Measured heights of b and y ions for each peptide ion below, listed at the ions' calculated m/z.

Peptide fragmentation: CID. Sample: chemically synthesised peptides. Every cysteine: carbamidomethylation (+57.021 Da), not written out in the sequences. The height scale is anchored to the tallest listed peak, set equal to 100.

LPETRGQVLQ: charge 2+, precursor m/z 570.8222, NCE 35
211.144	3	b2
260.160	31	y2
299.171	1	b5++
340.187	5	b3
359.229	5	y3
391.711	2	b7++
401.233	1	y7++
441.234	45	b4
441.246	45	b8++
465.754	4	y8++
487.287	2	y4
497.788	45	b9++
514.280	100	y9++
544.309	6	y5
597.336	8	b5
654.357	3	b6
700.410	3	y6
782.416	22	b7
801.458	13	y7
881.484	75	b8
930.500	17	y8
994.568	95	b9
1027.553	5	y9

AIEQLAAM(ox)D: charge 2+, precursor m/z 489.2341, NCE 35
185.128	2	b2
281.080	13	y2
314.171	3	b3
352.117	95	y3
423.154	65	y4
442.230	10	b4
536.238	12	y5
555.314	49	b5
626.351	100	b6
664.297	5	y6
697.388	15	b7
793.340	2	y7
844.423	8	b8
906.424	1	y8

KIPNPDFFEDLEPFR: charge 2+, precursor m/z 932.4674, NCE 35
322.187	1	y2
339.239	1	b3
419.240	11	y3
453.222	1	y7++
453.282	1	b4
480.253	1	b8++
548.283	4	y4
550.335	1	b5
600.290	1	y9++
602.288	1	b10++
661.367	16	y5
665.362	3	b6
706.330	18	y11++
723.351	1	b12++
763.352	3	y12++
771.877	2	b13++
776.394	6	y6
811.878	100	y13++
812.430	100	b7
845.412	1	b14++
868.420	24	y14++
905.436	6	y7
959.499	1	b8
1052.505	9	y8
1088.541	2	b9
1199.573	11	y9
1203.568	10	b10
1314.600	1	y10
1316.652	1	b11
1411.653	43	y11
1445.695	4	b12
1525.696	2	y12
1622.749	19	y13
1689.816	1	b14
1735.833	1	y14

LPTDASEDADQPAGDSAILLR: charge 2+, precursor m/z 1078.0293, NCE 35
312.192	1	b3
401.287	7	y3
427.219	2	b4
498.256	3	b5
514.371	3	y4
585.288	4	b6
585.408	4	y5
628.336	1	y12++
672.440	18	y6
714.330	4	b7
721.368	1	y14++
787.467	6	y7
829.357	12	b8
829.405	12	y16++
844.489	14	y8
900.395	4	b9
915.526	5	y9
922.437	1	y18++
972.961	1	y19++
1012.579	100	y10
1015.421	28	b10
1021.487	8	y20++
1140.637	30	y11
1143.480	20	b11
1240.533	1	b12
1255.664	18	y12
1311.570	4	b13
1326.701	19	y13
1368.591	1	b14
1441.728	16	y14
1483.618	8	b15
1570.650	8	b16
1570.771	8	y15
1641.688	2	b17
1657.803	9	y16
1728.840	4	y17
1754.771	4	b18
1843.867	2	y18
1867.856	2	b19
1944.915	2	y19
1980.940	3	b20

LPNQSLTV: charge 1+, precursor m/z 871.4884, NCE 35
325.187	4	b3
332.218	1	y3
419.250	2	y4
453.246	35	b4
540.278	49	b5
547.309	7	y5
653.362	100	b6
661.352	7	y6
754.409	51	b7
758.404	26	y7

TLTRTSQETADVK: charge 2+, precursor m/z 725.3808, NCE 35
215.139	1	b2
246.181	21	y2
316.187	1	b3
330.687	1	b6++
331.671	1	y6++
361.208	4	y3
432.245	2	y4
439.217	1	y8++
459.238	1	b8++
472.288	3	b4
509.762	2	b9++
533.293	9	y5
545.280	2	b10++
573.336	2	b5
602.794	7	b11++
618.315	3	y11++
652.328	2	b12++
660.367	2	b6
662.336	2	y6
674.857	1	y12++
788.426	7	b7
790.394	1	y7
877.426	2	y8
917.469	18	b8
978.474	4	y9
1018.516	5	b9
1089.553	9	b10
1134.575	1	y10
1204.580	100	b11
1235.623	1	y11
1303.649	22	b12